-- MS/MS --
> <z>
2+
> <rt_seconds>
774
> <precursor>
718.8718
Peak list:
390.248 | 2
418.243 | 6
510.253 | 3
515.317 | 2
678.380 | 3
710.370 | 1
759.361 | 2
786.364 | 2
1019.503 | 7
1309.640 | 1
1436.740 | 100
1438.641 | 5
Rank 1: KFAAPEDYPAISK
Posterior probability: 90%
Molecular formula: C67H101N15O20
Precursor error: -4.0 ppm
Explained intensity: 94%
Cleavages seen: 4 of 12
Taxon: Saccharomyces cerevisiae
Precursor neutral mass: 1435.729 Da
Residues whose order the peaks leave open: K1-A4, P5-D7, A10-K13
Matched peaks: 515.317 y5 | 678.380 y6 | 418.243 b4 | 759.361 b7 | 1019.503 b9 | 510.253 b9^2 | 390.248 a4 | 710.370 prec-NH3^2 | 1436.740 prec

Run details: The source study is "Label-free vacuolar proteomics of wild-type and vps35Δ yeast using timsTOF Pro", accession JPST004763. In terms of species, the sample is from Saccharomyces cerevisiae. Experimental condition: strain: BY4741; material: isolated vacuoles; genotype: wild type; time: stationary phase. The enzyme used for digestion was trypsin. The mass spectrometer was timsTOF Pro.